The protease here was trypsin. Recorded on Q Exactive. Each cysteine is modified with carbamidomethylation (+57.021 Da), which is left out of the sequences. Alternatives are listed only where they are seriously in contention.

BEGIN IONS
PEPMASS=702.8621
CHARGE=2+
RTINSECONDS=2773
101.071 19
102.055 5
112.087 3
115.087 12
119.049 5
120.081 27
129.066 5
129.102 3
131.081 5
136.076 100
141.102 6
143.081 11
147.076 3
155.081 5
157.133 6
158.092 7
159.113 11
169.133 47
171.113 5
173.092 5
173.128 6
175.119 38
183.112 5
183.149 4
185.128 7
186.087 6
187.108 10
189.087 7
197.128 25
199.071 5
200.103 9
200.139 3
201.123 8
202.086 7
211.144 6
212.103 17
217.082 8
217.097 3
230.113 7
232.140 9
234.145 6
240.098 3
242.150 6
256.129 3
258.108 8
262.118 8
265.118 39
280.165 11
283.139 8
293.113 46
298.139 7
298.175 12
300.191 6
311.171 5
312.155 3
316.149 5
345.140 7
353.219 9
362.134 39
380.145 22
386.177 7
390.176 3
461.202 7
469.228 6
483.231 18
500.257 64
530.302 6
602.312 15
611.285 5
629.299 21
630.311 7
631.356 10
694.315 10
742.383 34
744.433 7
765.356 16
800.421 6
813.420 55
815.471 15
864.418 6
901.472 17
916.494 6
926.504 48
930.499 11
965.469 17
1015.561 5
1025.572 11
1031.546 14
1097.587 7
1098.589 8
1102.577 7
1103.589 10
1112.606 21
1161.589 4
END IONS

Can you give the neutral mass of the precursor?
From (m/z − 1.00728) × 2 we get 1403.710 Da.

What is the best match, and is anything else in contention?
YESVLALEPNNR
Estimated confidence: secure, 99%
Other candidates: none in contention

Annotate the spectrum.
175.12 y(1), 500.26 y(4), 629.30 y(5), 742.38 y(6), 813.42 y(7), 926.50 y(8), 1025.57 y(9), 1112.61 y(10), 293.11 b(2), 380.15 b(3), 158.09 y(1)-NH3, 386.18 y(3)-NH3, 483.23 y(4)-NH3, 611.29 y(5)-H2O, 362.13 b(3)-H2O, 461.20 b(4)-H2O, 265.12 a(2), 157.13 internal-LA-CO, 159.11 internal-SV-CO, 185.13 internal-LA, 187.11 internal-SV, 189.09 internal-ES-CO, 199.07 internal-ES-H2O, 212.10 internal-PN, 217.08 internal-ES, 298.14 internal-ESV-H2O, 300.19 internal-SVL, 316.15 internal-ESV, 102.06 imm(E), 112.09 imm(R-NH3), 136.08 imm(Y)